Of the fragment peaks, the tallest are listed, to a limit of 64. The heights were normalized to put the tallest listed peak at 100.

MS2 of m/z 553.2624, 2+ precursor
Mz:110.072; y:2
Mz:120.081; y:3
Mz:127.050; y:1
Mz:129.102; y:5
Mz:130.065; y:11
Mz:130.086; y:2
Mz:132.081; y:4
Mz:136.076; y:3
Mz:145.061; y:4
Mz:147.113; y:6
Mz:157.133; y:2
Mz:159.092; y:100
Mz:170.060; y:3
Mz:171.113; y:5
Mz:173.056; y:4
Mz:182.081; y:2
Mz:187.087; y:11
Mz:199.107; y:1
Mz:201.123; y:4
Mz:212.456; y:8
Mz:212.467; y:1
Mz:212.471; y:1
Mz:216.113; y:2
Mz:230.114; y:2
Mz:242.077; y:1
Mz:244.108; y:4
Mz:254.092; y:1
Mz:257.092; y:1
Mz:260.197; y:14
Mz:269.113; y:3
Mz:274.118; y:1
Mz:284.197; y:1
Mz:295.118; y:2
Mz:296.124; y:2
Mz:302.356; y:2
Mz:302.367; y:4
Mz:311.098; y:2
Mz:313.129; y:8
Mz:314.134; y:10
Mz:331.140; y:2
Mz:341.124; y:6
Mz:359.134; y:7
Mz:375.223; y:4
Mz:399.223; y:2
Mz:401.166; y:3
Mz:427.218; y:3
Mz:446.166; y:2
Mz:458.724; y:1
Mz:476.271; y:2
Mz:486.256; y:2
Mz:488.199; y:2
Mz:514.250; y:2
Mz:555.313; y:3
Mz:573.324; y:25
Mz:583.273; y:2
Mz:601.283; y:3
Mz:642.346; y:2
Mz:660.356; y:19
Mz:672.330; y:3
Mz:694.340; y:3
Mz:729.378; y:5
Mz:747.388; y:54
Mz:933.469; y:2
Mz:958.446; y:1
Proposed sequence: DGWSSPTDLK - very strong, 99%
Mods: none; Molecular formula: C48H72N12O18; Precursor error: +1.3 ppm; Bonds covered: 8 of 9; Precursor neutral mass: 1104.510 Da; Order taken from the database: D1-G2
Explained peaks: {"y1-H2O": 129.102, "y1-NH3": 130.086, "a2": 145.061, "y1": 147.113, "Imm-W": 159.092, "internal-PT-CO": 171.113, "b2": 173.056, "internal-PT": 199.107, "internal-GW-CO": 216.113, "internal-GW": 244.108, "y2": 260.197, "internal-WS": 274.118, "internal-PTD-H2O": 296.124, "internal-PTD": 314.134, "a3": 331.140, "b3-H2O": 341.124, "b3": 359.134, "y3": 375.223, "internal-SPTD": 401.166, "internal-PTDL": 427.218, "b4": 446.166, "y8-NH3 2+": 458.724, "y4": 476.271, "y5-H2O": 555.313, "y5": 573.324, "y6-H2O": 642.346, "y6": 660.356, "y7-H2O": 729.378, "y7": 747.388, "y8": 933.469}

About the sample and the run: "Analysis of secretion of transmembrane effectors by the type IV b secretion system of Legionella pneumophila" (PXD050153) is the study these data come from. Organism of origin: Legionella pneumophila. Digested with trypsin. The spectra come from Q Exactive, and fragmentation was by HCD.